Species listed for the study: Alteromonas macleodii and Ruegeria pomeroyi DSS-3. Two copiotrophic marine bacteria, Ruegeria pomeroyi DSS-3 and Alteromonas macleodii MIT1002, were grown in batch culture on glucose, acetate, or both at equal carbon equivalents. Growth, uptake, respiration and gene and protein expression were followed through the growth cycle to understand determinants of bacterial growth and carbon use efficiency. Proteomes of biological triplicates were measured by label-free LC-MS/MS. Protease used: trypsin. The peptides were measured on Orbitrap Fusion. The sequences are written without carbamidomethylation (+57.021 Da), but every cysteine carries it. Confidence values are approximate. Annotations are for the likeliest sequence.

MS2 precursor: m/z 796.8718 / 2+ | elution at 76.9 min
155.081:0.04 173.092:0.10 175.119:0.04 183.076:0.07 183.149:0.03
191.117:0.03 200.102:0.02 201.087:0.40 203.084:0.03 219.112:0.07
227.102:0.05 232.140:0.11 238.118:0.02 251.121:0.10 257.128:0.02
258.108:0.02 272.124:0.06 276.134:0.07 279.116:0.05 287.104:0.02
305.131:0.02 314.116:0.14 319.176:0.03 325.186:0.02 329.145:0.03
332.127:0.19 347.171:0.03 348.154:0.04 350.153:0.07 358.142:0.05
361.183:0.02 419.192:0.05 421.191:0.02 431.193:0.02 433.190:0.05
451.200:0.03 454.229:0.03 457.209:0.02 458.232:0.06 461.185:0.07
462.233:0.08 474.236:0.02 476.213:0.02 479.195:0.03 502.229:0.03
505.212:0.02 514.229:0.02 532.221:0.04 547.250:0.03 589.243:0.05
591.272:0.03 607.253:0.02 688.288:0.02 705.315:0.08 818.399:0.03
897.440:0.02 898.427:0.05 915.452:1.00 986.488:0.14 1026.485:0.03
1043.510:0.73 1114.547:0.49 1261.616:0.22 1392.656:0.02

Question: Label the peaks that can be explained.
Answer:
- 175.12: y(1) +R
- 232.14: y(2) +G
- 361.18: y(3) +E
- 462.23: y(4) +T
- 591.27: y(5) +E
- 705.32: y(6) +N
- 818.40: y(7) +I
- 915.45: y(8) +P
- 458.23: y(8)^2
- 986.49: y(9) +A
- 1043.51: y(10) +G
- 1114.55: y(11) +A
- 1261.62: y(12) +F
- 1392.66: y(13) +M
- 201.09: b(2) +EA
- 332.13: b(3) +M
- 479.20: b(4) +F
- 607.25: b(6) +AG
- 688.29: y(6)-17
- 897.44: y(8)-18
- 898.43: y(8)-17
- 1026.49: y(10)-17
- 183.08: b(2)-18
- 314.12: b(3)-18
- 461.19: b(4)-18
- 532.22: b(5)-18
- 589.24: b(6)-18
- 173.09: a(2)
- 451.20: a(4)
- 191.12: int. FA-28
- 200.10: int. AGA
- 203.08: int. AM
- 219.11: int. FA
- 251.12: int. MF-28
- 276.13: int. FAG
- 279.12: int. MF
- 325.19: int. PIN
- 347.17: int. FAGA
- 350.15: int. AMF
- 421.19: int. AMFA
- 454.23: int. PINE

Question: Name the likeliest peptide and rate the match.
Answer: EAMFAGAPINETEGR [very strong]